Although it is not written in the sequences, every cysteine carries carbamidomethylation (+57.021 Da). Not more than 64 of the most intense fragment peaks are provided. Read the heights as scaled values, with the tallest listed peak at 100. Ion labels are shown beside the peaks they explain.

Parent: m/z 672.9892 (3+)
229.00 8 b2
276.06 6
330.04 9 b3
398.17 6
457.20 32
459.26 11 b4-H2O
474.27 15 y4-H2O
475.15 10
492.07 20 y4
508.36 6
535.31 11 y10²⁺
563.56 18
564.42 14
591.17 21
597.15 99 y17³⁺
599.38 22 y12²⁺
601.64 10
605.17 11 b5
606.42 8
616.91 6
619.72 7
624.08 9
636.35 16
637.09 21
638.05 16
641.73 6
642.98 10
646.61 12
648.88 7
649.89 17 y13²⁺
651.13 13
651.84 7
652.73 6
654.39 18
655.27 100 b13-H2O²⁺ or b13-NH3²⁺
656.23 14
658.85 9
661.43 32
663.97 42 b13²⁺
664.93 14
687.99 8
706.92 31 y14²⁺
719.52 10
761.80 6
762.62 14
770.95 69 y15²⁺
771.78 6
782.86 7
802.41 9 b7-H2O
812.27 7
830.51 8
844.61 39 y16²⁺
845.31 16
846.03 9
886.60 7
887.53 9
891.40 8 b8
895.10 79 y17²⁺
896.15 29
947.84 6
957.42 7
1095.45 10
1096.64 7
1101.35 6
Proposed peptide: DITFQNTAGPSGHQAVAM(+15.99)R
ID confidence: almost certain, 99%
Theoretical neutral mass: 2015.9483 Da; Precursor error: -1.3 ppm; Matched intensity: 53%; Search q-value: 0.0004; Protein: Pectinesterase (KP509_16G076000, A0A8T2T3R1); Protein's organism: Ceratopteris richardii

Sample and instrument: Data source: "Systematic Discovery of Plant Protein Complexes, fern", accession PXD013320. This sample is of Ceratopteris richardii origin. The proteins were cleaved with trypsin. Spectra were acquired on Orbitrap Fusion. Fragment masses are of low resolution, good to about 0.5 m/z.